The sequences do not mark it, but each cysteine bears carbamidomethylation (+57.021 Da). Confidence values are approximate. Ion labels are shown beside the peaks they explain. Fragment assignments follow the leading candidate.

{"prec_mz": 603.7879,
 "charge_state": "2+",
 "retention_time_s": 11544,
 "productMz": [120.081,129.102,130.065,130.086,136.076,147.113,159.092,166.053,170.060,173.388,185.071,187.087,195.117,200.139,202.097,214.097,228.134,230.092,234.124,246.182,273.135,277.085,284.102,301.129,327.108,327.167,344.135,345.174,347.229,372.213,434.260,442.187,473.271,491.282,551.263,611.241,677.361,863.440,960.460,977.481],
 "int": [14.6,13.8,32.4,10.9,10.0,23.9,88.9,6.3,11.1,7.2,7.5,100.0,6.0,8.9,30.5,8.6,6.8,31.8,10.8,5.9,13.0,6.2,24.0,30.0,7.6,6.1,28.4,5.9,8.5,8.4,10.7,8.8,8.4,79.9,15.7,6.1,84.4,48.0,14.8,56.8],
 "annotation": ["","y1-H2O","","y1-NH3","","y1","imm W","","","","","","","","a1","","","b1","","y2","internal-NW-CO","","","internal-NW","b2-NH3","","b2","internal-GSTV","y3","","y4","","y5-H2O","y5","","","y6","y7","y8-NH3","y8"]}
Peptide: [Carbamyl]-WNWWGSTVK - 80%
Neutral mass: 1205.561 Da

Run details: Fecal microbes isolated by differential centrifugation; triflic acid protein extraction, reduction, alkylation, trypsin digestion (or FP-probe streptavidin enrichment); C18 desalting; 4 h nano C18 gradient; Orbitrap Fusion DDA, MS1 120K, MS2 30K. Conditions of this sample: organism: human gut microbiota; material: fecal microbes (stool). Digestion protease: trypsin. Fragmentation by HCD; spectra measured on Orbitrap Fusion.